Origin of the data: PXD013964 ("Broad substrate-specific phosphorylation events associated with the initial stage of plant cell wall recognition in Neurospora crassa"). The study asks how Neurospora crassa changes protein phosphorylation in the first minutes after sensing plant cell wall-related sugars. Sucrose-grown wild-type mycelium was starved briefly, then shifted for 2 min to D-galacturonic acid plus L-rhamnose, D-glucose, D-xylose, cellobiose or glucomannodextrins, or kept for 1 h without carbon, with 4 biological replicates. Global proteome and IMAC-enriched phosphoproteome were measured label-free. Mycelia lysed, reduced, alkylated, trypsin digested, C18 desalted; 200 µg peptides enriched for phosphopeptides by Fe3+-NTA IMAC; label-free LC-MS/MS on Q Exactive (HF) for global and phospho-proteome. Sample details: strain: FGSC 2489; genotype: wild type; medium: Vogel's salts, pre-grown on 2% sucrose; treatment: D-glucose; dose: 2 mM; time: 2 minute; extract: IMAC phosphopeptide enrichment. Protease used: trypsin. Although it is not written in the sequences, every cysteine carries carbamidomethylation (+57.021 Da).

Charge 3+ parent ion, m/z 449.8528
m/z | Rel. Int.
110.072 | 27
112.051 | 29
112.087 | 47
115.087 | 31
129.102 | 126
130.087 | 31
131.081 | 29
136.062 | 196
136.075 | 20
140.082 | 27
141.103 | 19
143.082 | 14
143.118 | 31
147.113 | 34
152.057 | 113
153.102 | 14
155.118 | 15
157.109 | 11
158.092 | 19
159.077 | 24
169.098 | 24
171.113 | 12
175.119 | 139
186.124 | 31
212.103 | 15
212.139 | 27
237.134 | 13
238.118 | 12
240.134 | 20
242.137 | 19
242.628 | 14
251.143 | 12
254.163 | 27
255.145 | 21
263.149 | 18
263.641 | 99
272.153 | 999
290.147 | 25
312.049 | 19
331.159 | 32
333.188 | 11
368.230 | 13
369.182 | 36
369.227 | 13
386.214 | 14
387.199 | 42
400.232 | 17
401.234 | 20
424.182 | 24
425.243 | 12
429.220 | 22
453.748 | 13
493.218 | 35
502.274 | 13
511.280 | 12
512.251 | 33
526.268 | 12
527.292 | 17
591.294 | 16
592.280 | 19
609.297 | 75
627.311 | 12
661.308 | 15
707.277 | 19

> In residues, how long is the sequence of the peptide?
It has 11 residues.

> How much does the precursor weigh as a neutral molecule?
The m/z less the proton mass (1.00728), all multiplied by 3, is 1346.537 Da.

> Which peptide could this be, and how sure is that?
KGS(ph)IGS(ph)DPRDR - 0.99

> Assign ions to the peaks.
175.12: y1, 290.15: y2, 272.15: y4^2, 186.12: b2, 157.11: y1-18, 158.09: y1-17, 429.22: y3-17, 526.27: y4-17, 263.15: y4-18^2, 263.64: y4-17^2, 169.10: b2-17, 255.15: b3-98, 368.23: b4-98, 425.24: b5-98, 707.28: b7-98, 143.12: int. IG-28, 171.11: int. IG, 254.16: int. PR, 112.09: imm(R-17)